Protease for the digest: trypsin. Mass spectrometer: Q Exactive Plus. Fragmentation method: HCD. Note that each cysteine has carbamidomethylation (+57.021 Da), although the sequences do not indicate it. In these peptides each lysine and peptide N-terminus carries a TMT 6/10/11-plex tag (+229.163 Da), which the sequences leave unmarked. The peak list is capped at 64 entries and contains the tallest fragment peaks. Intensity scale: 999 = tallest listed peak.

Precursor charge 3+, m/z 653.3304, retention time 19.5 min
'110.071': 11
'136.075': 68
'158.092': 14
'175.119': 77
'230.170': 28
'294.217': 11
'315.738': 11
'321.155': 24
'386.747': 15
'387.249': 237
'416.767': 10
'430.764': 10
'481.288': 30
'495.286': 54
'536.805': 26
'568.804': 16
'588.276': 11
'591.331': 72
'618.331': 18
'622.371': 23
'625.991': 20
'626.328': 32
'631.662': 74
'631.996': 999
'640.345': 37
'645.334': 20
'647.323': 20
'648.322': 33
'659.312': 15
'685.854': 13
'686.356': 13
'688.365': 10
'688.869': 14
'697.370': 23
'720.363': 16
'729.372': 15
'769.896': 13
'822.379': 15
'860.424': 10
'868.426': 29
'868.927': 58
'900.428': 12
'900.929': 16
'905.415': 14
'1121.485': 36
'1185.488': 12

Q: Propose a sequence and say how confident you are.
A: KADSEM(+15.99)YASYYR
Confidence: 99%

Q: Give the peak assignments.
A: 631.996 (p-CH4SO+++), 387.249 (b3++), 175.119 (y1), 136.075 (imm. Y), 495.286 (b5++), 1121.485 (y9-CH4SO), 230.170 (intact tag), 321.155 (y2-NH3), 647.323 (p-H2O+++), 568.804 (b6++), 720.363 (b9-H2O++), 822.379 (y6), 659.312 (y5), 729.372 (b9++), 905.415 (y7-CH4SO), 158.092 (y1-NH3), 686.356 (b8++ 13C), 685.854 (b8++), 1185.488 (y9), 588.276 (y4), 294.217 (b1++), 430.764 (b4++)

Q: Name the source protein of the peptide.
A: Glutamate-1-semialdehyde 2,1-aminomutase (hemL, A0A6P1ZE28), residues 371 to 382.

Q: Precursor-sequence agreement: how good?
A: The calculated m/z comes out at 653.3292, for an error of +1.9 ppm.

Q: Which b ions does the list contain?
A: b1, b3, b4, b5, b6, b8 and b9.

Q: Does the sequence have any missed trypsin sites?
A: 1 altogether: after K1.